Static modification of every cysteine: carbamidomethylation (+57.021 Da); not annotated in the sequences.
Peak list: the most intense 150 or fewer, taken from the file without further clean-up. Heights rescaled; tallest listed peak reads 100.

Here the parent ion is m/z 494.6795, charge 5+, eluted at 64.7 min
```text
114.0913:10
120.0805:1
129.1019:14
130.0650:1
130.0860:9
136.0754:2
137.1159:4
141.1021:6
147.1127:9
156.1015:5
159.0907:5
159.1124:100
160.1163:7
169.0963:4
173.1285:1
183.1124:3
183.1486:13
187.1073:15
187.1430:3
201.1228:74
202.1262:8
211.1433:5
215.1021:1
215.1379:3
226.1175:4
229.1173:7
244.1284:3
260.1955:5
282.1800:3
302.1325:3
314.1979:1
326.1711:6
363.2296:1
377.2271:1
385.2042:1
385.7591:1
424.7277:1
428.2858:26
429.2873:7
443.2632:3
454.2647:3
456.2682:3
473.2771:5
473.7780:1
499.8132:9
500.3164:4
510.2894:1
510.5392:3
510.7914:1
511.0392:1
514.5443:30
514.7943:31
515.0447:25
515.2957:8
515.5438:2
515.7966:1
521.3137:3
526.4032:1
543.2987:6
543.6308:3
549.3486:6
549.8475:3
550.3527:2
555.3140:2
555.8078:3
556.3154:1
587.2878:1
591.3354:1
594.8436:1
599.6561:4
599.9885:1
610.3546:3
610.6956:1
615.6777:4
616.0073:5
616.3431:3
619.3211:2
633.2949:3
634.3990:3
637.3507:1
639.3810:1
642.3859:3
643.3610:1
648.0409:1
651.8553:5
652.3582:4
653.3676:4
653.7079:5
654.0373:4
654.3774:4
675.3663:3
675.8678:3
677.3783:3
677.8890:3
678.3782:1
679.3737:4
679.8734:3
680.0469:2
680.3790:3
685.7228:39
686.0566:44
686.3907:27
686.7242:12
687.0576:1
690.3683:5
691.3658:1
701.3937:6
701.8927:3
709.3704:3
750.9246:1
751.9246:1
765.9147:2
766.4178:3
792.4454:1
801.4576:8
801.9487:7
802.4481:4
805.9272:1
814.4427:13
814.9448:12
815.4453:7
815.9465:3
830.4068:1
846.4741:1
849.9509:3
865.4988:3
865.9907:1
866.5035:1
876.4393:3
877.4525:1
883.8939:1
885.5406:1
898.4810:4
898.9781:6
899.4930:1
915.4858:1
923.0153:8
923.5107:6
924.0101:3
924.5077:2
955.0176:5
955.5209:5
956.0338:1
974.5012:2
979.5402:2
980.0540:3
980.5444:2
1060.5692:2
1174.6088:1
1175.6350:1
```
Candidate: SVDIPLDKTVVNKDVFRDPALK
How sure: firm
Other possibilities: none in contention
Molecular formula: C111H185N29O34
Precursor error: -1.1 ppm
Taxon: Homo sapiens
Peak annotations:
  120.0805 immonium F
  129.1019 y1-H2O
  130.0860 y1-NH3
  147.1127 y1
  159.1124 a2
  160.1163 a2 13C
  169.0963 b2-H2O
  173.1285 TV-CO internal
  183.1124 TV-H2O internal
  183.1486 IP-CO internal
  187.1073 b2
  201.1228 TV internal
  202.1262 TV internal 13C
  211.1433 IP internal
  215.1021 VD internal
  229.1173 DI internal
  244.1284 DK internal
  260.1955 y2
  282.1800 PAL internal
  302.1325 b3
  326.1711 DIP internal
  428.2858 y4
  429.2873 y4 13C
  454.2647 PLDK internal
  473.2771 y8^2
  473.7780 y8^2 13C
  555.3140 PLDKT internal
  556.3154 PLDKT internal 13C
  594.8436 y10^2
  615.6777 y16^3
  616.0073 y16^3 13C
  616.3431 y16^3 13C2
  643.3610 y11-NH3^2
  651.8553 y11^2
  652.3582 y11^2 13C
  653.3676 y17^3
  653.7079 y17^3 13C
  654.0373 y17^3 13C2
  654.3774 PLDKTV internal
  685.7228 y18^3
  686.0566 y18^3 13C
  686.3907 y18^3 13C2
  686.7242 y18^3 13C3
  701.3937 y12^2
  701.8927 y12^2 13C
  750.9246 y13^2
  792.4454 y14-H2O^2
  801.4576 y14^2
  846.4741 y7
  865.4988 y15^2
  923.0153 y16^2
  923.5107 y16^2 13C
  924.0101 y16^2 13C2
  924.5077 y16^2 13C3
  955.0176 b17-H2O^2
  955.5209 b17-H2O^2 13C
  979.5402 y17^2
  1060.5692 y9

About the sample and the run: Source species: Homo sapiens. Fragmentation technique: HCD.